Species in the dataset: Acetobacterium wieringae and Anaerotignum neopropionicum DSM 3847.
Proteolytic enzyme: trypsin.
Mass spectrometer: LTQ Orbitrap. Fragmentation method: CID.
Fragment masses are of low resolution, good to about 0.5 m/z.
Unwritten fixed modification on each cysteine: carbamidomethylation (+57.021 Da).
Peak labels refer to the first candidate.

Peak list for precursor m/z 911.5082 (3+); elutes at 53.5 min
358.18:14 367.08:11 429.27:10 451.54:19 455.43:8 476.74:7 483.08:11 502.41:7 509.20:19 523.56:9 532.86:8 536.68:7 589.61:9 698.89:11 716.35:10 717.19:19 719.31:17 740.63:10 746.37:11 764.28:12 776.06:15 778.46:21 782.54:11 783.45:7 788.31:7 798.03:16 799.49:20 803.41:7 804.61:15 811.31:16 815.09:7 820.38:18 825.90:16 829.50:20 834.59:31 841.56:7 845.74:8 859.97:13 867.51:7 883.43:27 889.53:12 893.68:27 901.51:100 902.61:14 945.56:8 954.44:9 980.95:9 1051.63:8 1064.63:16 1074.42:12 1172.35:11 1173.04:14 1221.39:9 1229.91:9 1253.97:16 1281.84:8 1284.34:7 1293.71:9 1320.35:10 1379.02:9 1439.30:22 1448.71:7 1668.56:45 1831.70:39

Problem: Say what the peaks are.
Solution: {"589.61": "y6", "717.19": "y7 +Q", "804.61": "y8 +S", "901.51": "y9 +P", "451.54": "y9^2+", "1064.63": "y10 +Y", "532.86": "y10^2+", "740.63": "y14^2+", "798.03": "y15^2+ +D", "841.56": "y16^2+ +S", "782.54": "b7", "1051.63": "b10 +VGL", "799.49": "b15^2+", "834.59": "b16^2+ +A", "1831.70": "b17 +Y", "1173.04": "b22^2+", "1229.91": "b24^2+ +GG", "1293.71": "b25^2+ +Q", "883.43": "y9-18", "825.90": "b16-18^2+", "1253.97": "y24^2+ or b12", "902.61": "y9 M+1"}

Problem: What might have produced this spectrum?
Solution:
* ILSLLELVGLSDKTDAYPSQLSGGQK (prob. 0.90)

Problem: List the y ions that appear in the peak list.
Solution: y6, y7, y8, y9, y10, y14, y15 and y16.